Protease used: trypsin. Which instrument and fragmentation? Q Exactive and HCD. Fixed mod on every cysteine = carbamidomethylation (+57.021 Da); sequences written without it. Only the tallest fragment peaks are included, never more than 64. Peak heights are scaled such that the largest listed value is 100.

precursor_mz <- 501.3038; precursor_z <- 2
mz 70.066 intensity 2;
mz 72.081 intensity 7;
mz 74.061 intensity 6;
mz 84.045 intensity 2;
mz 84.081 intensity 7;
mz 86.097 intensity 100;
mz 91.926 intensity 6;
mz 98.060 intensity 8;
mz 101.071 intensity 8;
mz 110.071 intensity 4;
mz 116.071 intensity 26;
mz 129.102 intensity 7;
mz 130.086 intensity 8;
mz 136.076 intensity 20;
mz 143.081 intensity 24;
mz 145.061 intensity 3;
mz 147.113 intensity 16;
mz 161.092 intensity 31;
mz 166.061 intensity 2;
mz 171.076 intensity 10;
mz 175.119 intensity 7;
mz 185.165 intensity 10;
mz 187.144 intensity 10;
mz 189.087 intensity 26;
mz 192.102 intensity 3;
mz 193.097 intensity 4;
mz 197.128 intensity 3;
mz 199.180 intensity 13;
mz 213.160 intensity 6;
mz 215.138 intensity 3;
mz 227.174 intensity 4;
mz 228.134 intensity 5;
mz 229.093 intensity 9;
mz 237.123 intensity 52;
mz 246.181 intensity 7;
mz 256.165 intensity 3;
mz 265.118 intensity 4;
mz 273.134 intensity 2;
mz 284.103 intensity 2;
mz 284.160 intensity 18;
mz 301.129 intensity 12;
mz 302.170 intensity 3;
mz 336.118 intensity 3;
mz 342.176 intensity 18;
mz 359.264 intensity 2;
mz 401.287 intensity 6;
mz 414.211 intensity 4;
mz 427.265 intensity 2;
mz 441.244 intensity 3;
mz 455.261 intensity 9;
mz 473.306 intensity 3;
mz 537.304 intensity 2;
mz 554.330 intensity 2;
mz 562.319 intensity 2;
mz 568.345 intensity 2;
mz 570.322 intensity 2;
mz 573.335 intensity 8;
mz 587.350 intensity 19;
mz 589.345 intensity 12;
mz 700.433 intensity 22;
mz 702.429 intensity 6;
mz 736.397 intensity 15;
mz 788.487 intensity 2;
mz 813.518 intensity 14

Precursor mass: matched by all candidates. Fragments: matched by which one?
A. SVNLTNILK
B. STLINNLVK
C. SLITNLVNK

STLINNLVK, choice B.

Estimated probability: 99%
Assignments:
147.113: y1
246.181: y2
359.264: y3
473.306: y4
587.350: y5
700.433: y6
813.518: y7
189.087: b2
302.170: b3
129.102: y1-H2O
130.086: y1-NH3
570.322: y5-NH3
171.076: b2-H2O
284.160: b3-H2O
161.092: a2
185.165: int(LV-CO)
187.144: int(TL-CO)
197.128: int(TL-H2O)
199.180: int(LI-CO)
213.160: int(LV)
215.138: int(TL)
227.174: int(LI)
228.134: int(IN)
229.093: int(NN)
342.176: int(INN)
441.244: int(NNLV)
455.261: int(LINN)
72.081: V immonium
74.061: T immonium
84.081: K-NH3 immonium
86.097: L/I immonium